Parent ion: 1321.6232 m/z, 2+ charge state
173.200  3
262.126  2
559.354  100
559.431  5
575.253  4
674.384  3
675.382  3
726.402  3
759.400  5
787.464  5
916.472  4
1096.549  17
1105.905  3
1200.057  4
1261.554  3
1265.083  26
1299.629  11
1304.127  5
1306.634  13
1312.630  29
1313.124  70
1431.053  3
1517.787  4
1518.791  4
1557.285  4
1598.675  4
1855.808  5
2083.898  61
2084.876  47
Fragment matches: 559.35 y5, 674.38 y6, 787.46 y7, 1517.79 y13, 759.40 y13²⁺, 1096.55 y20²⁺, 1598.68 b15, 1855.81 b17, 2083.90 b19, 575.25 b6-H2O, 1312.63 precursor-H2O²⁺, 1313.12 precursor-NH3²⁺, 1518.79 y13+i
Match: SFSEAASQSTESTERQELDSARLL
Estimated probability: 90%
Close rivals: none close
Mods: none; Formula: C108H176N32O45; Calculated mass: 2641.2467 Da; Matched intensity: 69%; Bonds covered: 6 of 23; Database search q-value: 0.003; Organism: Mus musculus; Order not fixed by the main ion series: S1-E4, A5-E11, S12-R15, Q16-E17, S20-L24

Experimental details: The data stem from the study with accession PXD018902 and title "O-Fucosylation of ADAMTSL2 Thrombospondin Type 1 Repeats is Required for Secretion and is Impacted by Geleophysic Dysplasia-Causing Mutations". This sample is of Mus musculus origin. Recorded for this sample: strain: HEK293T (expression host); material: purified recombinant ADAMTSL2-Myc-6xHis protein. Protease: chymotrypsin. The spectra come from Q Exactive, and fragmentation was by HCD.